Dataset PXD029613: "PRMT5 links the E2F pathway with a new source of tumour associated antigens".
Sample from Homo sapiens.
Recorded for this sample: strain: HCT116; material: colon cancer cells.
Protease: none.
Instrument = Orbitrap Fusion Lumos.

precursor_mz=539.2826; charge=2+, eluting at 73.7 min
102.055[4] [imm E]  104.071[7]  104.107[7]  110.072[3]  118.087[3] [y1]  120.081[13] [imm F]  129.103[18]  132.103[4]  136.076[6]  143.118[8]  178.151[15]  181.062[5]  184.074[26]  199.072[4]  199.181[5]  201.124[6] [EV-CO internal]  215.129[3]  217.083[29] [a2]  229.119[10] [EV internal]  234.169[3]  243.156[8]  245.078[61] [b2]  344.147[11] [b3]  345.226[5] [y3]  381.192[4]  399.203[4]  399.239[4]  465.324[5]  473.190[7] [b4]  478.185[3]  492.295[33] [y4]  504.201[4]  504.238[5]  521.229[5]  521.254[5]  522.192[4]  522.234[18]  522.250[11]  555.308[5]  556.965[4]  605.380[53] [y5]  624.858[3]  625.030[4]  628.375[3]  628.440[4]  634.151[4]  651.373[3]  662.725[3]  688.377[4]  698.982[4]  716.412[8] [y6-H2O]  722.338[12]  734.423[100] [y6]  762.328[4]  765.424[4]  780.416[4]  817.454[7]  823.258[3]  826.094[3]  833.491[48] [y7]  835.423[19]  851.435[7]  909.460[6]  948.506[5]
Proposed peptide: DEVELFRAV
Match probability: 0.99
Modified residues: none
Formula: C48H76N12O16
Precursor mass error: +0.4 ppm
Explained intensity: 56%
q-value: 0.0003
Residues the ladder does not order: D1-E2, R7-A8